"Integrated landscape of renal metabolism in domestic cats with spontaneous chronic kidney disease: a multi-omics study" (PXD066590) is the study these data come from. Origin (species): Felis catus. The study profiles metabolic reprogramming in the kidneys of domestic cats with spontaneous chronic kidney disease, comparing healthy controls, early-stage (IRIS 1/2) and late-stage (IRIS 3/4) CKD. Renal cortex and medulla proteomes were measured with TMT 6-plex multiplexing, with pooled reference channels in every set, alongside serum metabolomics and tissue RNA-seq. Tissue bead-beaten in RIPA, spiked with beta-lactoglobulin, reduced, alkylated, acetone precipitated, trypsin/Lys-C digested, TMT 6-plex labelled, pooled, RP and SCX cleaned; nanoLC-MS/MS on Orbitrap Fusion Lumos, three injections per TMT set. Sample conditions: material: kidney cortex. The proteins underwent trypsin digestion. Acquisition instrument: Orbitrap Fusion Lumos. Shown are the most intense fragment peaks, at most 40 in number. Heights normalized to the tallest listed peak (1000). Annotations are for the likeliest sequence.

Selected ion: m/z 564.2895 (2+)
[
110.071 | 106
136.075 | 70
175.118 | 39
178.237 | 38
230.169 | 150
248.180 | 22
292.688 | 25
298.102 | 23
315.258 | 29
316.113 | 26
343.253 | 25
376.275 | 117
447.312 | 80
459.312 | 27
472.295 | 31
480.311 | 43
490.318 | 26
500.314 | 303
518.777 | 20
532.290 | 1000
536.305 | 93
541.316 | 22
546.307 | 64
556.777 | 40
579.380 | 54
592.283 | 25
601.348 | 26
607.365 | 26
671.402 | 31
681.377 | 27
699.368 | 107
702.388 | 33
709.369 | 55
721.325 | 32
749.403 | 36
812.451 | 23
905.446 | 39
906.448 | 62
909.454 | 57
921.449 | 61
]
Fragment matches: 532.290: precursor-CH4SO²⁺, 230.169: intact tag, 136.075: immonium Y, 175.118: y1, 749.403: b5, 721.325: y7-CH4SO, 472.295: b2, 315.258: a1, 607.365: a3, 343.253: b1, 592.283: y6-CH4SO
Sequence: (tmt)-IEYGGM(ox)GR
Probability: 90%
Elemental formula: C45[13C]4H79N12[15N]O15S | Theoretical neutral mass: 1126.5644 Da | Mass error: +0.1 ppm | Bonds covered: 4 of 7 | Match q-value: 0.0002 | From protein: Carboxymethylenebutenolidase homolog (CMBL, A0ABI7ZC23)